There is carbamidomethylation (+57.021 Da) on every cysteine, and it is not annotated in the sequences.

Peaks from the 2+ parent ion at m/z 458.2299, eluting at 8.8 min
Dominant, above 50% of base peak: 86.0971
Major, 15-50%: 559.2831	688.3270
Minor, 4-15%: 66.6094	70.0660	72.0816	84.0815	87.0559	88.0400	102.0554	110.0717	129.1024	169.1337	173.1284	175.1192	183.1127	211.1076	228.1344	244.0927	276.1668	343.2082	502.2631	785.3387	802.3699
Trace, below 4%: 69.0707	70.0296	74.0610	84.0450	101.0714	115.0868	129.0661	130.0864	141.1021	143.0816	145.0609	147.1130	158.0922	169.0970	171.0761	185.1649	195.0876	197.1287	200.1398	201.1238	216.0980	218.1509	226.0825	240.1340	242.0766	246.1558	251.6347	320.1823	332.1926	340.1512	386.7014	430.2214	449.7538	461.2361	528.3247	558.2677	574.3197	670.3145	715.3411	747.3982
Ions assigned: 175.1192 y1 +R | 276.1668 y2 +T | 502.2631 y4 +PE | 251.6347 y4^2+ | 559.2831 y5 +G | 688.3270 y6 +E | 802.3699 y7 +N | 228.1344 b2 +IN | 158.0922 y1-NH3 | 670.3145 y6-H2O | 785.3387 y7-NH3 | 211.1076 b2-NH3 | 340.1512 b3-NH3 | 200.1398 a2 | 216.0980 NE-CO internal | 226.0825 NE-H2O internal | 244.0927 NE internal | 70.0660 imm P | 74.0610 imm T | 84.0450 imm E-H2O | 86.0971 imm L/I | 87.0559 imm N | 102.0554 imm E
Best hit: INEGPETR (near certain)
Theoretical neutral mass: 914.4458 Da
Explained intensity: 64%
Backbone bonds with an ion: 6 of 7
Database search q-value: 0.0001
Taxon: Myxococcus xanthus
Order not fixed by the main ion series: P5-E6

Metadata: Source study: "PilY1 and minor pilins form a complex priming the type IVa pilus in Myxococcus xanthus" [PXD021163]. Biological source: Myxococcus xanthus DK 1622. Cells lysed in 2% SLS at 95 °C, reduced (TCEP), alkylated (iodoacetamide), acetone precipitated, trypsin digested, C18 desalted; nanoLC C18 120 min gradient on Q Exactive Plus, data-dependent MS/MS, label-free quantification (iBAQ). Sample conditions: strain: DK1622 derivative. The protease used was trypsin.